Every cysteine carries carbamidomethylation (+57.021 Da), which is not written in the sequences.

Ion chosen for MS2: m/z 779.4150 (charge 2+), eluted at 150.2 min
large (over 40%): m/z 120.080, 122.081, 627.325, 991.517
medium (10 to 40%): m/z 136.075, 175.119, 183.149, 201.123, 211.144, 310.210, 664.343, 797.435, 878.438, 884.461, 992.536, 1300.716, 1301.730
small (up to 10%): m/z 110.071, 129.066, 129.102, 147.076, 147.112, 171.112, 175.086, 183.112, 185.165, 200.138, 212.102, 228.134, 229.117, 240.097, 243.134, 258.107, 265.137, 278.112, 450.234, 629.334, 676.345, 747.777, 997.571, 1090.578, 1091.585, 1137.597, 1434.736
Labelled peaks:
y1: 175.119
y6: 664.343
y8: 878.438
y9: 991.517
y10: 1090.578
y12: 1300.716
b2: 258.107
b11: 1137.597
b2-H2O: 240.097
b4-H2O: 450.234
internal-PLV: 310.210
Imm-F: 120.080
y10 isotope: 1091.585
y12 isotope: 1301.730
Putative peptide: EQPLVLVDGGEVFR, probability 0.99
Modified residues: none
Mass error: -2.8 ppm
Intensity explained: 35%
Backbone bonds with an ion: 7 of 13
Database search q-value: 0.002
Stretches of unproven order: E1-Q2, P3-L4, V7-D8, G9-E11, V12-F13

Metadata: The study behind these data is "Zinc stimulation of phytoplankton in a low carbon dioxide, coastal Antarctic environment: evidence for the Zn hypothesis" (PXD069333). Sample conditions: organism: marine phytoplankton community (marine metagenome); material: seawater particulate biomass on GFF filter; setting: coastal Antarctic surface ocean, shipboard incubation; treatment: iron. The protease here was trypsin. Measurements were performed with Orbitrap Fusion as the instrument.